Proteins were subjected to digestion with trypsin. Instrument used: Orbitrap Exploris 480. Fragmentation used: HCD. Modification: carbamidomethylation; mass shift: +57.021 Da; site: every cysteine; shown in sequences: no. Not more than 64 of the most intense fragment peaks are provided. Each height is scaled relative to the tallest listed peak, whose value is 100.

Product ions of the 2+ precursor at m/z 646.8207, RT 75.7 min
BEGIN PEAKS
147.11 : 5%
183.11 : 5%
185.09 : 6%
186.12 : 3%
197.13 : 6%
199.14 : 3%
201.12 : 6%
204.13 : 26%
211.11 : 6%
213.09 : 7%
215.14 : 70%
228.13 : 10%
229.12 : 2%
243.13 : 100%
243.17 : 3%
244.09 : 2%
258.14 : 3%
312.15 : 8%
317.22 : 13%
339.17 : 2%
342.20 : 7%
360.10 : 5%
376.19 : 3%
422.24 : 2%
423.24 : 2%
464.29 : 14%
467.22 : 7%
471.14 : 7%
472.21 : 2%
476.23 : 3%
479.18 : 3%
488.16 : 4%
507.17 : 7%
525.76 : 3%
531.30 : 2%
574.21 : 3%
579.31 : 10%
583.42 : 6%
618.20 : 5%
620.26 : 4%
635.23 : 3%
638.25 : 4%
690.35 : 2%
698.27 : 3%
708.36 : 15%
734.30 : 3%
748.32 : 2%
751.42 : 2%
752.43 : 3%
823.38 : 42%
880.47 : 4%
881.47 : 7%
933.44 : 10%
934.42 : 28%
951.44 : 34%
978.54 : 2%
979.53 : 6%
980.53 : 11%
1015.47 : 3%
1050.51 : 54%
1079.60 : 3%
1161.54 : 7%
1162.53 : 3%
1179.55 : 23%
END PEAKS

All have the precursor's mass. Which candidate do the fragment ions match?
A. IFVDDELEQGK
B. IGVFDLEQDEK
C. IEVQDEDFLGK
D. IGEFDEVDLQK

The answer is C.

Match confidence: 99%
Explained peaks:
y1: 147.11
y2: 204.13
y3: 317.22
y4: 464.29
y5: 579.31
y6: 708.36
y7: 823.38
y8: 951.44
y8^2: 476.23
y9: 1050.51
y9^2: 525.76
y10: 1179.55
b2: 243.13
b3: 342.20
y2-18: 186.12
y6-18: 690.35
y8-18: 933.44
y8-17: 934.42
y8-18^2: 467.22
y10-18: 1161.54
y10-17: 1162.53
a2: 215.14
internal EV-28: 201.12
internal EV-18: 211.11
internal VQ: 228.13
internal EV: 229.12
internal QD: 244.09
internal DED: 360.10
internal DFL: 376.19
internal EVQD: 472.21
internal QDED: 488.16
internal DEDF: 507.17